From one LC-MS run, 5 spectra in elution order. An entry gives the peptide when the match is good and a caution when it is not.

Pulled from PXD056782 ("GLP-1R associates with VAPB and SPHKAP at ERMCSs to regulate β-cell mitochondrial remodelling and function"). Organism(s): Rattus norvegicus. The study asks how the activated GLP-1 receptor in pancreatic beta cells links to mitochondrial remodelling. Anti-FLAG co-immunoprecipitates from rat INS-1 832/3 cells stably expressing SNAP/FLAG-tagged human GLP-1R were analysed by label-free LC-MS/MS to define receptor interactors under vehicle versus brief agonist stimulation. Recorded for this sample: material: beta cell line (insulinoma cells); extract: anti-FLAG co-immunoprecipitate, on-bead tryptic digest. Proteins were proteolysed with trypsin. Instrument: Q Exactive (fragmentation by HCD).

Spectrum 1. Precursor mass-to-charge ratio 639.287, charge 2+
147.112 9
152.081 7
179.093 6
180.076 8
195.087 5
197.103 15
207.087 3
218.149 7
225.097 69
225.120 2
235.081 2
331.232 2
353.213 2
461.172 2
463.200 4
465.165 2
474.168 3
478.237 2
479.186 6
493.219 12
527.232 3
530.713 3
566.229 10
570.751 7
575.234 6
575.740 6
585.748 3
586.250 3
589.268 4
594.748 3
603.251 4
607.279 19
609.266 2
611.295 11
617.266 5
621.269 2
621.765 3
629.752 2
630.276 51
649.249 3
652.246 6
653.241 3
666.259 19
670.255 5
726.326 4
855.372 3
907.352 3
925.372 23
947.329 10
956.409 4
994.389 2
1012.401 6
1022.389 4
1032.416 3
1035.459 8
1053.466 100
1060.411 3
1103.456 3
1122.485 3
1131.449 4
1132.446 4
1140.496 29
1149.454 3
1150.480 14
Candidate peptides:
  HSPTEDEEIAK + a sodium ion in place of a proton (+21.982 Da) (site open): 90%
Fragment ions:
147.112 9 <y1>
152.081 7 <unknown>
179.093 6 <unknown>
180.076 8 <unknown>
195.087 5 <unknown>
197.103 15 <a2>
207.087 3 <b2-H2O>
218.149 7 <y2>
225.097 69 <b2>
225.120 2 <unknown>
235.081 2 <unknown>
331.232 2 <y3>
353.213 2 <unknown>
461.172 2 <unknown>
463.200 4 <unknown>
465.165 2 <b8-H2O²⁺>
474.168 3 <b8²⁺>
478.237 2 <unknown>
479.186 6 <unknown>
493.219 12 <unknown>
527.232 3 <y9²⁺>
530.713 3 <b9²⁺>
566.229 10 <b10²⁺>
570.751 7 <y10²⁺>
575.234 6 <unknown>
575.740 6 <unknown>
585.748 3 <unknown>
586.250 3 <unknown>
589.268 4 <unknown>
594.748 3 <unknown>
603.251 4 <unknown>
607.279 19 <unknown>
609.266 2 <unknown>
611.295 11 <y5>
617.266 5 <unknown>
621.269 2 <unknown>
621.765 3 <unknown>
629.752 2 <unknown>
630.276 51 <parent-H2O²⁺>
649.249 3 <b6-H2O>
652.246 6 <unknown>
653.241 3 <unknown>
666.259 19 <unknown>
670.255 5 <unknown>
726.326 4 <y6>
855.372 3 <y7>
907.352 3 <unknown>
925.372 23 <unknown>
947.329 10 <b8>
956.409 4 <y8>
994.389 2 <unknown>
1012.401 6 <unknown>
1022.389 4 <unknown>
1032.416 3 <a9>
1035.459 8 <y9-H2O>
1053.466 100 <y9>
1060.411 3 <b9>
1103.456 3 <a10>
1122.485 3 <y10-H2O>
1131.449 4 <b10>
1132.446 4 <b10+i>
1140.496 29 <y10>
1149.454 3 <unknown>
1150.480 14 <unknown>

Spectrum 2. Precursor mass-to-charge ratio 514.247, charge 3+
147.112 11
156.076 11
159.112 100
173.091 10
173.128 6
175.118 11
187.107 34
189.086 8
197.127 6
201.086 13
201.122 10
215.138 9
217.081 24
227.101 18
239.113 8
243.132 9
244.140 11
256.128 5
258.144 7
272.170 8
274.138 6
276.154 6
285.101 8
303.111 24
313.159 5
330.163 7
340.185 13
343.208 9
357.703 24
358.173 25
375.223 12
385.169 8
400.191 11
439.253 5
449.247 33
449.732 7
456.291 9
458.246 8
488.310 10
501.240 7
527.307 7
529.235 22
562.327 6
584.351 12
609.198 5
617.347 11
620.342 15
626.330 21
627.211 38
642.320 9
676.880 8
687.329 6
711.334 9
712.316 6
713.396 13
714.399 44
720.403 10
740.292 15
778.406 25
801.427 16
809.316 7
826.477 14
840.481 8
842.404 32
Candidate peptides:
  RSS(ph)SELSPEIVEK: 75%
  RS(ph)SSELSPEIVEK: 15%
  RSSS(ph)ELSPEIVEK: 10%
Fragment ions, assuming the first:
147.112 11 <y1>
156.076 11 <unknown>
159.112 100 <unknown>
173.091 10 <unknown>
173.128 6 <unknown>
175.118 11 <unknown>
187.107 34 <unknown>
189.086 8 <unknown>
197.127 6 <unknown>
201.086 13 <unknown>
201.122 10 <unknown>
215.138 9 <unknown>
217.081 24 <unknown>
227.101 18 <unknown>
239.113 8 <unknown>
243.132 9 <unknown>
244.140 11 <b2>
256.128 5 <unknown>
258.144 7 <y2-H2O>
272.170 8 <unknown>
274.138 6 <unknown>
276.154 6 <y2>
285.101 8 <unknown>
303.111 24 <unknown>
313.159 5 <b3-H3PO4>
330.163 7 <int. SEL>
340.185 13 <int. PEI>
343.208 9 <unknown>
357.703 24 <y6²⁺>
358.173 25 <unknown>
375.223 12 <y3>
385.169 8 <unknown>
400.191 11 <b4-H3PO4>
439.253 5 <int. PEIV>
449.247 33 <y8-NH3²⁺>
449.732 7 <unknown>
456.291 9 <unknown>
458.246 8 <unknown>
488.310 10 <y4>
501.240 7 <unknown>
527.307 7 <unknown>
529.235 22 <b5-H3PO4>
562.327 6 <unknown>
584.351 12 <unknown>
609.198 5 <b5-H2O>
617.347 11 <y5>
620.342 15 <unknown>
626.330 21 <unknown>
627.211 38 <b5>
642.320 9 <b6-H3PO4>
676.880 8 <unknown>
687.329 6 <unknown>
711.334 9 <unknown>
712.316 6 <unknown>
713.396 13 <unknown>
714.399 44 <y6>
720.403 10 <unknown>
740.292 15 <b6>
778.406 25 <unknown>
801.427 16 <y7>
809.316 7 <b7-H2O>
826.477 14 <unknown>
840.481 8 <unknown>
842.404 32 <unknown>

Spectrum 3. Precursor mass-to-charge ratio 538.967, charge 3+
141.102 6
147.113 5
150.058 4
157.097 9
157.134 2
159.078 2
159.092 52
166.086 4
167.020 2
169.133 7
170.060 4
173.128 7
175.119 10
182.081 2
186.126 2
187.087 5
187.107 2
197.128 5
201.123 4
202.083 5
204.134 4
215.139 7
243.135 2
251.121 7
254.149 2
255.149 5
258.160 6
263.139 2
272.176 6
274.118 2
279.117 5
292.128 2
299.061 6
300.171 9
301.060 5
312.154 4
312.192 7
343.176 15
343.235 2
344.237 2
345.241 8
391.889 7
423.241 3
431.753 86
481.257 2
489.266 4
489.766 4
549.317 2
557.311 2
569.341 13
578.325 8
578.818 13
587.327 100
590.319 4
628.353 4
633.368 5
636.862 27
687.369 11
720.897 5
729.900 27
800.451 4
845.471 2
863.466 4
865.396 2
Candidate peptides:
  (carb)-IWVPVDHRPSLPR: 85%
  another sequence or form: 15%
Fragment ions:
141.102 6 <unknown>
147.113 5 <unknown>
150.058 4 <unknown>
157.097 9 <b1>
157.134 2 <unknown>
159.078 2 <unknown>
159.092 52 <imm W>
166.086 4 <unknown>
167.020 2 <unknown>
169.133 7 <int. VP-CO>
170.060 4 <unknown>
173.128 7 <int. SL-CO>
175.119 10 <y1>
182.081 2 <unknown>
186.126 2 <unknown>
187.087 5 <unknown>
187.107 2 <unknown>
197.128 5 <int. VP>
201.123 4 <int. SL>
202.083 5 <unknown>
204.134 4 <unknown>
215.139 7 <unknown>
243.135 2 <unknown>
251.121 7 <unknown>
254.149 2 <unknown>
255.149 5 <unknown>
258.160 6 <unknown>
263.139 2 <unknown>
272.176 6 <unknown>
274.118 2 <unknown>
279.117 5 <unknown>
292.128 2 <unknown>
299.061 6 <unknown>
300.171 9 <unknown>
301.060 5 <unknown>
312.154 4 <int. PVD>
312.192 7 <unknown>
343.176 15 <b2>
343.235 2 <unknown>
344.237 2 <unknown>
345.241 8 <unknown>
391.889 7 <y10³⁺>
423.241 3 <y7-NH3²⁺>
431.753 86 <y7²⁺>
481.257 2 <unknown>
489.266 4 <y8²⁺>
489.766 4 <y8²⁺+i>
549.317 2 <unknown>
557.311 2 <unknown>
569.341 13 <y5>
578.325 8 <y10-H2O²⁺>
578.818 13 <y10-NH3²⁺>
587.327 100 <y10²⁺>
590.319 4 <unknown>
628.353 4 <y11-NH3²⁺>
633.368 5 <unknown>
636.862 27 <y11²⁺>
687.369 11 <unknown>
720.897 5 <b12²⁺>
729.900 27 <y12²⁺>
800.451 4 <unknown>
845.471 2 <y7-NH3>
863.466 4 <unknown>
865.396 2 <unknown>

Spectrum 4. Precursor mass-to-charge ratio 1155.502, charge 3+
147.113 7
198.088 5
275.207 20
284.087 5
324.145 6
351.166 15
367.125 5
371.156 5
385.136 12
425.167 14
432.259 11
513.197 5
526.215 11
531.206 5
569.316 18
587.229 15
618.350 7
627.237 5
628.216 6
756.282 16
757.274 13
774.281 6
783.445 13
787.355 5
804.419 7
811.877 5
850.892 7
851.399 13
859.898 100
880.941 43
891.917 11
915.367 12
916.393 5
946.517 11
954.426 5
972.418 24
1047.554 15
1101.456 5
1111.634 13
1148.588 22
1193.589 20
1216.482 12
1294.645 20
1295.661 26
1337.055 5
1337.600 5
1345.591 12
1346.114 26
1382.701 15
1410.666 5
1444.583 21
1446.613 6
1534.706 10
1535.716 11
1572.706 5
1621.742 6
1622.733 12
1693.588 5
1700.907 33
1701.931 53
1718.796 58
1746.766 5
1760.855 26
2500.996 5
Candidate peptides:
  EGDTQNEPSGETDSLGQPPDDTPYEWDLDKK as its M+1 isotope: 85%
  another sequence or form: 15%
Fragment ions:
147.113 7 <y1>
198.088 5 <unknown>
275.207 20 <y2>
284.087 5 <b3-H2O>
324.145 6 <unknown>
351.166 15 <unknown>
367.125 5 <unknown>
371.156 5 <int. EPSG>
385.136 12 <b4-H2O>
425.167 14 <int. PPDD>
432.259 11 <unknown>
513.197 5 <b5-H2O>
526.215 11 <int. PPDDT>
531.206 5 <b5>
569.316 18 <unknown>
587.229 15 <int. PSGETD>
618.350 7 <y5>
627.237 5 <b6-H2O>
628.216 6 <b6-NH3>
756.282 16 <b7-H2O>
757.274 13 <b7-NH3>
774.281 6 <b7>
783.445 13 <unknown>
787.355 5 <unknown>
804.419 7 <y6>
811.877 5 <unknown>
850.892 7 <y14-H2O²⁺>
851.399 13 <y14-NH3²⁺>
859.898 100 <y14²⁺>
880.941 43 <unknown>
891.917 11 <unknown>
915.367 12 <unknown>
916.393 5 <unknown>
946.517 11 <unknown>
954.426 5 <unknown>
972.418 24 <unknown>
1047.554 15 <unknown>
1101.456 5 <unknown>
1111.634 13 <unknown>
1148.588 22 <unknown>
1193.589 20 <y9>
1216.482 12 <unknown>
1294.645 20 <y10>
1295.661 26 <unknown>
1337.055 5 <unknown>
1337.600 5 <unknown>
1345.591 12 <y24²⁺>
1346.114 26 <unknown>
1382.701 15 <unknown>
1410.666 5 <unknown>
1444.583 21 <unknown>
1446.613 6 <unknown>
1534.706 10 <unknown>
1535.716 11 <unknown>
1572.706 5 <y28-H2O²⁺>
1621.742 6 <y13>
1622.733 12 <y13+i>
1693.588 5 <unknown>
1700.907 33 <unknown>
1701.931 53 <unknown>
1718.796 58 <y14>
1746.766 5 <unknown>
1760.855 26 <unknown>
2500.996 5 <unknown>

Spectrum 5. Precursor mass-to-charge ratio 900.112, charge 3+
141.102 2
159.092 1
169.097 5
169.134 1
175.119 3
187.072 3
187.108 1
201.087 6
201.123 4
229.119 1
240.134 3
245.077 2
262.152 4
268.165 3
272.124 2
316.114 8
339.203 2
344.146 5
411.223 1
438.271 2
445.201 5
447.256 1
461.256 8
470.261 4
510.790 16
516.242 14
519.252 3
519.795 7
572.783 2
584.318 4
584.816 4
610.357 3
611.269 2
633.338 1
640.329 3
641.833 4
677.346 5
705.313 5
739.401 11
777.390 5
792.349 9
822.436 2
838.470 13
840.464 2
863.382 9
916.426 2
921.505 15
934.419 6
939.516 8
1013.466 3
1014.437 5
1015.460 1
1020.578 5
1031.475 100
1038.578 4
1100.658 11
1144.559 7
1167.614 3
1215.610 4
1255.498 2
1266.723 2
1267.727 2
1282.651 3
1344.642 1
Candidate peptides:
  VPAVATAEVTVEDAEALPAASGEQESR as its M+1 isotope: 95%
Fragment ions:
141.102 2 <int. PA-CO>
159.092 1 <unknown>
169.097 5 <int. PA>
169.134 1 <a2>
175.119 3 <y1>
187.072 3 <int. DA>
187.108 1 <unknown>
201.087 6 <int. AE>
201.123 4 <int. VT>
229.119 1 <int. EV>
240.134 3 <int. PAA>
245.077 2 <int. ED>
262.152 4 <y2>
268.165 3 <b3>
272.124 2 <int. AEA>
316.114 8 <int. EDA>
339.203 2 <int. PAVA>
344.146 5 <int. VED>
411.223 1 <int. EALP>
438.271 2 <b5>
445.201 5 <unknown>
447.256 1 <unknown>
461.256 8 <unknown>
470.261 4 <unknown>
510.790 16 <unknown>
516.242 14 <y10²⁺>
519.252 3 <y4>
519.795 7 <unknown>
572.783 2 <y11²⁺>
584.318 4 <unknown>
584.816 4 <unknown>
610.357 3 <b7>
611.269 2 <unknown>
633.338 1 <unknown>
640.329 3 <unknown>
641.833 4 <unknown>
677.346 5 <unknown>
705.313 5 <y6>
739.401 11 <b8>
777.390 5 <unknown>
792.349 9 <y7>
822.436 2 <unknown>
838.470 13 <b9>
840.464 2 <unknown>
863.382 9 <y8>
916.426 2 <unknown>
921.505 15 <b10-H2O>
934.419 6 <y9>
939.516 8 <b10>
1013.466 3 <y10-H2O>
1014.437 5 <y10-NH3>
1015.460 1 <unknown>
1020.578 5 <b11-H2O>
1031.475 100 <y10>
1038.578 4 <b11>
1100.658 11 <unknown>
1144.559 7 <y11>
1167.614 3 <b12>
1215.610 4 <y12>
1255.498 2 <unknown>
1266.723 2 <unknown>
1267.727 2 <unknown>
1282.651 3 <b13>
1344.642 1 <y13>